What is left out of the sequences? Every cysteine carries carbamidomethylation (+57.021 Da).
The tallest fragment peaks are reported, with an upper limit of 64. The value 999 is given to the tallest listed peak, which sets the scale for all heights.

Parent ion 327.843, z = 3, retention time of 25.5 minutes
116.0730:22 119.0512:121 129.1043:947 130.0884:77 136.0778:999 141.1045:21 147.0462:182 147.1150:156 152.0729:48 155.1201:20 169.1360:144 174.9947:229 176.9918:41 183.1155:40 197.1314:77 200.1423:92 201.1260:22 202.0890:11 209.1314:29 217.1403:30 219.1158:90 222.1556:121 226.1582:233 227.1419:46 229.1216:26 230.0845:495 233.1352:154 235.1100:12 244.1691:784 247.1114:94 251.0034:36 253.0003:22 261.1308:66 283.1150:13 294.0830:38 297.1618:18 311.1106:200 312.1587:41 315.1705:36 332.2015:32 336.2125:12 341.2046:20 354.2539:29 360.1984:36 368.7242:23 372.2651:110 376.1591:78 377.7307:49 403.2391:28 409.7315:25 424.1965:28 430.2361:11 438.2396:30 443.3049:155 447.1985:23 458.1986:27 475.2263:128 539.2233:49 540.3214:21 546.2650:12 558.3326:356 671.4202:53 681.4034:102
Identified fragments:
y1: 147.1150
y2: 244.1691
y3: 372.2651
y4: 443.3049
y4 2+: 222.1556
y5: 558.3326
y6: 671.4202
y6 2+: 336.2125
y7 2+: 409.7315
b2: 311.1106
b3: 424.1965
b4: 539.2233
y1-H2O: 129.1043
y1-NH3: 130.0884
y2-H2O: 226.1582
y2-NH3: 227.1419
y3-H2O: 354.2539
y5-H2O: 540.3214
y7-CH4SO 2+: 377.7307
b2-CH4SO: 247.1114
b3-CH4SO: 360.1984
b4-CH4SO: 475.2263
b5-CH4SO: 546.2650
a2: 283.1150
AK internal: 200.1423
LD-CO internal: 201.1260
LD internal: 229.1216
M[Oxidation]L-CO internal: 233.1352
M[Oxidation]L internal: 261.1308
DAK internal: 315.1705
M[Oxidation]LD internal: 376.1591
M[Oxidation]LDA internal: 447.1985
immonium Y: 136.0778
Match: YM[Oxidation]LDAKPK
Confidence in the match: 99%
Calculated mass: 980.5001 Da
From protein: Ubiquitin carboxyl-terminal hydrolase MINDY-2 (MINDY2, Q8NBR6)
Location: 302-309
Residues whose order the peaks leave open: none

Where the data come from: Sample: Homo sapiens. Method used for fragmentation: HCD.